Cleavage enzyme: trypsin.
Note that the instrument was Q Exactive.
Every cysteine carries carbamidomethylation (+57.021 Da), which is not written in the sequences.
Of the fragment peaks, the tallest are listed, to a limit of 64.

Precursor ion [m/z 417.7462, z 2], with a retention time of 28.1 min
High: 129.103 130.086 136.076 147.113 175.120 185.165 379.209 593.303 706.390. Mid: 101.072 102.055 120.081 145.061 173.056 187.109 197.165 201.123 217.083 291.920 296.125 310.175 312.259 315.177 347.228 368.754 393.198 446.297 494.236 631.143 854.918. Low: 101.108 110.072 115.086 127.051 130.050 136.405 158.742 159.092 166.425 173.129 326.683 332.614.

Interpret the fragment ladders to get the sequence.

A neutral mass of 833.478 Da follows from the precursor at m/z 417.7462 with charge 2+.

y series, C-terminal end first, starting from the mass of water plus a proton (19.018):
y1 175.120: +156.102 = R
y3 379.209: +204.089 = a gap (could be F + G, in either order)
y4 494.236: +115.027 = D
y5 593.303: +99.067 = V
y6 706.390: +113.087 = L/I
Difference between MH+ and the last y ion: 128.10 = K

Partial sequence: KLVD[204.089]R. L is written for L/I.

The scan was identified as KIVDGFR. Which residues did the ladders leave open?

204.089 = GF (calculated 204.090)
Its calculated mass is 833.476 Da, and the precursor gives 833.478.

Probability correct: 99%
Marked peaks: a1 (101.11), immonium F (120.08), y1 (175.12), y3 (379.21), y4 (494.24), y5 (593.30), y6 (706.39)